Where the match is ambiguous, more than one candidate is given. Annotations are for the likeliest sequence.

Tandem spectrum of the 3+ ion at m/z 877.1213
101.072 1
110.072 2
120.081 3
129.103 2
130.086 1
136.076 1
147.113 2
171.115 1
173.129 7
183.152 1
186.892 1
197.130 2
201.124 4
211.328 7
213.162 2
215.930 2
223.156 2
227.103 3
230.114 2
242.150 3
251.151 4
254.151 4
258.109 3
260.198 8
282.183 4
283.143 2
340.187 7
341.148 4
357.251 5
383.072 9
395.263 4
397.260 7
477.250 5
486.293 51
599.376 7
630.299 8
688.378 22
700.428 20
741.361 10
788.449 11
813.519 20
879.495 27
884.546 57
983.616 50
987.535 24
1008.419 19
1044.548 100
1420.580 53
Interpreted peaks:
ion	m/z
y1	147.113
y2	260.198
y4	486.293
y5	599.376
y6	700.428
y7	813.519
y8	884.546
y9	983.616
b13	1420.580
y1-18	129.103
y1-17	130.086
a2	101.072
int(VA)	171.115
int(LV)	213.162
int(PE)	227.103
int(TQ)	230.114
int(LPA)	282.183
int(LPE)	340.187
immonium F	120.081
Putative peptide: GADEDTQFDC[+57.0215]LPAILVALTLPELK (confidence 90%)
Modified residues: carbamidomethylation on C10
Formula: C117H189N27O39S
Calculated monoisotopic mass: 2628.3357 Da
Share of listed intensity explained: 49%
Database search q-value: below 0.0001
From protein: Translation initiation factor eIF2B subunit epsilon (BN1205_021550, B6KDU7)
Position in protein: 50-73
Precursor neutral mass: 2628.342 Da
Order not fixed by the main ion series: G1-A13, P21-E22

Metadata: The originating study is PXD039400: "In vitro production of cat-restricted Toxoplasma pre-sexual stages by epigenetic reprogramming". Species in the dataset: Homo sapiens and Toxoplasma gondii RH. The sample: strain: RH AP2XII-1 mAID / AP2XI-2 mAID; material: infected human foreskin fibroblast cells; genotype: AP2XII-1 and AP2XI-2 conditional double knockdown (auxin-inducible degron); treatment: indole-3-acetic acid (AP2 depletion); time: 48 h; medium: DMEM with 10% fetal bovine serum. Protein cleavage by trypsin. Spectra were acquired on Q Exactive HF.